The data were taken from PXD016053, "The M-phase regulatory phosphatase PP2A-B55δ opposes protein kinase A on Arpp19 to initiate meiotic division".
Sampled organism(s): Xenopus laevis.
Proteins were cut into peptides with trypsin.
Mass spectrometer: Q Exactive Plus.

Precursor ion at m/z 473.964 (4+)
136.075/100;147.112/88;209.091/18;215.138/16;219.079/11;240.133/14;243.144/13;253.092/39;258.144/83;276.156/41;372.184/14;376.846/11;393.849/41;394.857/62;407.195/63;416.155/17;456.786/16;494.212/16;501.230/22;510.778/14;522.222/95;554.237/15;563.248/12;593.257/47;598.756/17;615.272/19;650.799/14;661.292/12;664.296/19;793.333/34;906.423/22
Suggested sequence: NKEEAYDHLEAADMEK
Estimated confidence: 0.99
Chemical formula: C79H121N21O31S | Theoretical neutral mass: 1891.8258 Da | Bonds covered: 12 of 15
What each peak is: Imm-Y (136.075), y1 (147.112), b2 (243.144), DH internal (253.092), y2-H2O (258.144), y2 (276.156), b3 (372.184), y3 (407.195), YDH internal (416.155), b8++ (494.212), b4 (501.230), y4 (522.222), y5 (593.257), b10++ (615.272), b11++ (650.799), y11++ (661.292), y6 (664.296), y7 (793.333), y8 (906.423)